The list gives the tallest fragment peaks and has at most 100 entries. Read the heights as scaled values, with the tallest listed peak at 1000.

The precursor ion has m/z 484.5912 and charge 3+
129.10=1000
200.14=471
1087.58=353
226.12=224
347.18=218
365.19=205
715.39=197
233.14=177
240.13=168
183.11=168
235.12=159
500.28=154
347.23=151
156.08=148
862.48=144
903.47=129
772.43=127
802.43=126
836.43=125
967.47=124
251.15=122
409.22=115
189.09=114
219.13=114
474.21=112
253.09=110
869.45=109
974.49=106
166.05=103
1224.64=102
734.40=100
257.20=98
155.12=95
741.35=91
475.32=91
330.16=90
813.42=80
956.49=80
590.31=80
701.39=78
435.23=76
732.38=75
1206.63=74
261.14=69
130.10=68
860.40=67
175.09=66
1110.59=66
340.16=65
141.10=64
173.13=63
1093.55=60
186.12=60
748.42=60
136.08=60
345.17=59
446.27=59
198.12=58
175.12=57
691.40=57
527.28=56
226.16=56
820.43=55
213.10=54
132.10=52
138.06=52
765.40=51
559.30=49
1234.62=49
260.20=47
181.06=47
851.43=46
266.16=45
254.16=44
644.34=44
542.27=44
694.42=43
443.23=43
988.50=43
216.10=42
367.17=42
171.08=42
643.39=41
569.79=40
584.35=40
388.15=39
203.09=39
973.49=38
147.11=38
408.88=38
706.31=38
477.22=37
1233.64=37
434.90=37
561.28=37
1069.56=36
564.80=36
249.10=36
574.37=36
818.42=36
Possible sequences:
1. NIHPQNGSEKKSL [99%]
Molecular formula: C61H102N20O21; Theoretical neutral mass: 1450.7528 Da; Error: -0.7 ppm; Share of listed intensity explained: 24%; Bond coverage: 9 of 12; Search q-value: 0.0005; From protein: Small ribosomal subunit protein mS31 (mrps-31, Q09261); Location: 53-65; Species: Caenorhabditis elegans; Cleavage: one end was not made by the enzyme; Order not shown by the fragments: N1-I2, P4-Q5, S8-E9
Labelled peaks:
m/z 132.10: y1
m/z 219.13: y2
m/z 347.23: y3
m/z 475.32: y4
m/z 691.40: y6
m/z 748.42: y7
m/z 1087.58: y10
m/z 1224.64: y11
m/z 408.88: y11^3
m/z 365.19: b3
m/z 590.31: b5
m/z 1233.64: b11
m/z 973.49: y9-17
m/z 1069.56: y10-18
m/z 1206.63: y11-18
m/z 347.18: b3-18
m/z 200.14: a2
m/z 340.16: PQN internal
m/z 388.15: NGSE internal
m/z 477.22: HPQN internal

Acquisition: Source species: Caenorhabditis elegans. The sample: strain: syp-4::ha(ie29); gfp::cosa-1(meIs8); genotype: HA-tagged SYP-4, GFP-tagged COSA-1; material: meiotic nuclei from germline; time: young adult (48 hours after L1); medium: peptone-enriched nematode growth medium with E. coli OP50; treatment: bait: anti-HA antibody (SYP-4::HA); extract: anti-HA immunoprecipitation, in-gel digestion. Enzyme used for proteolysis: chymotrypsin.